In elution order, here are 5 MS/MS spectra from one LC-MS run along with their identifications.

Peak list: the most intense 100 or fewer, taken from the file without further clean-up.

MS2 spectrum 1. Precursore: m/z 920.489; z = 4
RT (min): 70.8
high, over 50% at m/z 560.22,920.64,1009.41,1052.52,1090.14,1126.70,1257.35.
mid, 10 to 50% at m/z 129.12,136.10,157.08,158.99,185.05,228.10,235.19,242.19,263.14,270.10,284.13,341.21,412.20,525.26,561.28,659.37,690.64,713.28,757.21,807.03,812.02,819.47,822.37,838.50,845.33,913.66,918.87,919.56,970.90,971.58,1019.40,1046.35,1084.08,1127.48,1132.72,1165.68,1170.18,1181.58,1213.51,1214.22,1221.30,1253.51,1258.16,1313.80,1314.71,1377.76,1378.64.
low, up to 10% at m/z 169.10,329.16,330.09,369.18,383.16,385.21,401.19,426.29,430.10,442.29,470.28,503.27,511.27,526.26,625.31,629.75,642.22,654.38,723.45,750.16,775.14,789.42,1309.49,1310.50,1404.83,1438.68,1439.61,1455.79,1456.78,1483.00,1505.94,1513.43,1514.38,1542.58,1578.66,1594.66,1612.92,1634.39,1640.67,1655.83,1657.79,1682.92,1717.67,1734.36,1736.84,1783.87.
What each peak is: a2 or y1-H2O 157.08, b2 185.05, b5^2+ 263.14, b3 284.13, y3 385.21, b4 412.20, y4 442.29, b5 525.26, y13^2+ 629.75, b6 654.38, y7 713.28, y16^2+ 807.03, y25^3+ 838.50, y29^3+ 970.90, y30^3+ 1009.41, y31^3+ 1052.52, y21^2+ 1084.08, y32^3+ 1090.14, y33^3+ or y22-H2O^2+ 1132.72, y34^3+ 1165.68, y23^2+ 1170.18, y24^2+ 1213.51, b12 1253.51, y25^2+ 1257.35, y26^2+ 1313.80, y27^2+ 1377.76, y29^2+ 1455.79, y30^2+ 1513.43, y16 1612.92
Rank 1: AIVQLEDGVQISSGDTLARIPQESGGTKDITGGLPR
Assignment confidence: 98%
Other candidates: none
Bonds covered: 17 of 35

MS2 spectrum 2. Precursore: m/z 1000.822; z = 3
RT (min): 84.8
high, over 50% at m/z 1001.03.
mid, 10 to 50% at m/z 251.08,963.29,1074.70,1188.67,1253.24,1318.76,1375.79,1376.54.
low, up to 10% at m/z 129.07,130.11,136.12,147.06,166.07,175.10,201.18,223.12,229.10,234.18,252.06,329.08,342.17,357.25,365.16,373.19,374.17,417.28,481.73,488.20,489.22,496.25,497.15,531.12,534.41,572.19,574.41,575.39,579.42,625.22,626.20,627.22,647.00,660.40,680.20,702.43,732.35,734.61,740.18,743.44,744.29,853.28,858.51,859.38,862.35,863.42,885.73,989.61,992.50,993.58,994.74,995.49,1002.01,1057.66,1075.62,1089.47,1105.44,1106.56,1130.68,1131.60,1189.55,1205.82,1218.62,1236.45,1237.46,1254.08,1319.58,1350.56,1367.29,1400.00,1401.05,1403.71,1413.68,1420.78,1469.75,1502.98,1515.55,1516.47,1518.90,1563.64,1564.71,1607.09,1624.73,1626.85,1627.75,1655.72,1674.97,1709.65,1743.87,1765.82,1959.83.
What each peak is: y1 175.10, a2 223.12, b2 251.08, y3-H2O 342.17, b3 365.16, y4 417.28, b4 496.25, b5 625.22, b5 13C 626.20, b6 740.18, b7 853.28, y15^2+ 858.51, y25^3+ 963.29, y18-NH3^2+ or y18-H2O^2+ 992.50, b9 1057.66, y19^2+ 1074.70, y21^2+ 1188.67, b21-H2O^2+ 1205.82, y22^2+ 1253.24, y23^2+ 1318.76, y24^2+ 1375.79, b25^2+ 1413.68, y13 1469.75
Rank 1: LHNMEDLFGEVM[Oxidation]VPTEEVVEIRGGQR
Assignment confidence: 98%
Other candidates: none
Bonds covered: 12 of 25

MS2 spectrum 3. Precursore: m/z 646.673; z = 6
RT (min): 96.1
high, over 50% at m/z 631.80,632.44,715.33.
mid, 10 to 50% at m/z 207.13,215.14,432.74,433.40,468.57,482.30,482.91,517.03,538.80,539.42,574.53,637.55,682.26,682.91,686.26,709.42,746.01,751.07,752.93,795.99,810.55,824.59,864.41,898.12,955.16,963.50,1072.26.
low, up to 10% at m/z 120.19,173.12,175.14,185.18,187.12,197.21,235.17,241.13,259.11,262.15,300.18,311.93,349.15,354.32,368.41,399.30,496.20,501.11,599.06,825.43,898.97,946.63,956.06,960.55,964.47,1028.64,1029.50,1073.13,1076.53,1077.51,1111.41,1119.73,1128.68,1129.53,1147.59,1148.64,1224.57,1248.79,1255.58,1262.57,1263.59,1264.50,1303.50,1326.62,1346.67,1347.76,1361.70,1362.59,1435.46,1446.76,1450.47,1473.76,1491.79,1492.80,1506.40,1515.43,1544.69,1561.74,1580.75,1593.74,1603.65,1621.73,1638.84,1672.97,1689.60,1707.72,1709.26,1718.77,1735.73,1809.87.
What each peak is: immonium F 120.19, y1 175.14, b6^2+ 311.93, b7^2+ 368.41, b8^2+ 432.74, b9^2+ 482.30, y9^2+ 517.03, b10^2+ 538.80, b11^2+ or y10^2+ 574.53, b12^2+ 631.80, y12^2+ 682.26, y17^3+ 686.26, y18-H2O^3+ or y18-NH3^3+ 709.42, y18^3+ 715.33, b14^2+ 746.01, y13^2+ 751.07, y19^3+ 752.93, y20^3+ 795.99, b15^2+ 810.55, y14^2+ 824.59, b8 864.41, y15^2+ 898.12, b9-NH3 946.63, y16^2+ 955.16, b9 963.50, b9 13C 964.47, y17^2+ 1028.64, y18^2+ 1072.26, b10 1076.53, b10 13C 1077.51, y19^2+ 1128.68, b12 1262.57, b12 13C 1263.59
Rank 1: SGLRHAIEVLADVEEISFNFFHSEDVVRHPVVAR
Assignment confidence: 99%
Other candidates: none
Bonds covered: 17 of 33

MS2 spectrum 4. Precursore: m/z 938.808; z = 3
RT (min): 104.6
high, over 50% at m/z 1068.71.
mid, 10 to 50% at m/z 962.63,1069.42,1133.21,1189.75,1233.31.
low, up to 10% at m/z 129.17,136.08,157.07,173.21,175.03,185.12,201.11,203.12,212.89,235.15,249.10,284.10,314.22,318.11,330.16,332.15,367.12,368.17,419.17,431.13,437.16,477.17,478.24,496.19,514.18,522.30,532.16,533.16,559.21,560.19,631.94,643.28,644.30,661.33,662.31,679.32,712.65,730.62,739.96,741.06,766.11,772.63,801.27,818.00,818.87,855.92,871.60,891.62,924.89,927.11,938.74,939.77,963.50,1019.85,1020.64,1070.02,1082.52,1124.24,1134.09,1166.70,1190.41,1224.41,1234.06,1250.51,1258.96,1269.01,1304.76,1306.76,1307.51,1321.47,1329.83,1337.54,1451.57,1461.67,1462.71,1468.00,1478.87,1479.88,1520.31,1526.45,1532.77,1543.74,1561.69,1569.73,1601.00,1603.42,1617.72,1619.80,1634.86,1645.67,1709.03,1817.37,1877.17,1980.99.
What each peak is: immonium Y 136.08, b2-H2O 185.12, b2 203.12, b3-H2O 332.15, b4-H2O 419.17, b4 437.16, b5-H2O 532.16, b5-H2O 13C 533.16, b6-H2O 661.33, b6-H2O 13C 662.31, b6 679.32, y12^2+ 739.96, y14^2+ 818.00, y15^2+ 891.62, y16^2+ 927.11, y17^2+ or b9 962.63, y19^2+ 1068.71, y8 1082.52, y20-H2O^2+ 1124.24, y20^2+ 1133.21, y21^2+ 1189.75, y22^2+ 1233.31, y23^2+ 1306.76
Rank 1: TTFSLEPDAAFGVPSPDLIQYFSRR
Assignment confidence: 99%
Other candidates: none
Bonds covered: 10 of 24

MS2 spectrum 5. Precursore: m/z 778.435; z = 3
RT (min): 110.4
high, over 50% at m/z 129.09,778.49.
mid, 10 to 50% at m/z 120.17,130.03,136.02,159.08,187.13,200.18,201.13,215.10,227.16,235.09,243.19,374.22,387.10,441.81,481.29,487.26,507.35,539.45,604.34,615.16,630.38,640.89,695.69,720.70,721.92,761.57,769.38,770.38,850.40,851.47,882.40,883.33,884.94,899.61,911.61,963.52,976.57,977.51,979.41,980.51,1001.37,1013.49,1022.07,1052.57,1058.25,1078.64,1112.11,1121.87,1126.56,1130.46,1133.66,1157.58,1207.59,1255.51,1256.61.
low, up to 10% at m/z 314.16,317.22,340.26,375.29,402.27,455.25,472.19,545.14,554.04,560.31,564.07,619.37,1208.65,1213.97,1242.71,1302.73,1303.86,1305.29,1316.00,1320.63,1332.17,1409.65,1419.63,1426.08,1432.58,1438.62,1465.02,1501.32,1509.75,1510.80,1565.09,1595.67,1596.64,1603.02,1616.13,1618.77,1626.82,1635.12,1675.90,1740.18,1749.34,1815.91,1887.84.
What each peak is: y1-H2O 129.09, immonium Y 136.02, b2 201.13, y3 402.27, b8^2+ 441.81, b9^2+ 507.35, b10^2+ 564.07, y10^2+ 604.34, b11-H2O^2+ 619.37, y5 630.38, b7 769.38, y7 850.40, y7 13C 851.47, b8 882.40, b8 13C 883.33, y8 979.41, y8 13C 980.51, b9 1013.49, y18-H2O^2+ 1058.25, y9 1078.64, b10 1126.56, y10 1207.59, y10 13C 1208.65, b11 1255.51, b11 13C 1256.61, y11 1320.63
Rank 1: TVVREAIIMLEVEGYVEVRK
Assignment confidence: 99%
Other candidates: none
Bonds covered: 10 of 19

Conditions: Digestion protease: trypsin. Mass spectrometer Orbitrap Fusion, fragmentation HCD. The fragment scans are low resolution (about ±0.5 m/z).